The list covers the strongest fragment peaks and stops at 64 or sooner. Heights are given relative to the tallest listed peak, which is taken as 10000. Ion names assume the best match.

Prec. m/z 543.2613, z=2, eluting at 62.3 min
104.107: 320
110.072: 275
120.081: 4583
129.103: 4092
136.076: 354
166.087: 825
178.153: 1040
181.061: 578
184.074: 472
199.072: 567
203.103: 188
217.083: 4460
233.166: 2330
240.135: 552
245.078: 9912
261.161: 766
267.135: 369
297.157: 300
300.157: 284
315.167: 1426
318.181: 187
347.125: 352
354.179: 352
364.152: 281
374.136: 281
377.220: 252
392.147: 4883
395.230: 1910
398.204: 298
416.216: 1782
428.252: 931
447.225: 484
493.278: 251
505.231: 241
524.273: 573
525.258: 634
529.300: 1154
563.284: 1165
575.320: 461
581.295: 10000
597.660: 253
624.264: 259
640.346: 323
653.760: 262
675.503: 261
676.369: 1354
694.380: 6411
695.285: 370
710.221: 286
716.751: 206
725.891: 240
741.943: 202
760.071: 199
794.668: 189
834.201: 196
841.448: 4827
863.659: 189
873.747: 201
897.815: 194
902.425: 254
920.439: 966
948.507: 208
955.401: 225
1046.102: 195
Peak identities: 166.087 [y1]; 267.135 [y2]; 395.230 [y3]; 524.273 [y4]; 581.295 [y5]; 694.380 [y6]; 841.448 [y7]; 245.078 [b2]; 392.147 [b3]; 505.231 [b4]; 920.439 [b8]; 377.220 [y3-H2O]; 563.284 [y5-H2O]; 676.369 [y6-H2O]; 374.136 [b3-H2O]; 902.425 [b8-H2O]; 217.083 [a2]; 364.152 [a3]; 233.166 [internal FI-CO]; 261.161 [internal FI]; 297.157 [internal GEK-H2O]; 300.157 [internal IGE]; 315.167 [internal GEK]; 318.181 [internal FIG]; 416.216 [internal GEKT]; 428.252 [internal IGEK]; 447.225 [internal EFIG]; 120.081 [F immonium]
Suggested sequence: DEFIGEKTF
Match probability: 99%
PTMs: none
Molecular formula: C50H72N10O17
Intensity explained: 79%
Cleavages seen: 7 of 8
Protein: Ubiquitin-like-conjugating enzyme ATG10 (ATG10, Q9H0Y0)
Protein's organism: Homo sapiens

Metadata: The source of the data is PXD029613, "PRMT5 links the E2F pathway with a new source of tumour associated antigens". Sampled organism(s): Homo sapiens. HLA class I complexes immunoprecipitated with W6/32 antibody, eluted with acetic acid, peptides separated on ProSwift RP-1S into two pooled fractions (even/odd), label-free, Orbitrap Fusion Lumos. Sample conditions: strain: HCT116; material: colon cancer cells. Peptides analyzed as is, no protease digest. Instrument for these spectra: Orbitrap Fusion Lumos.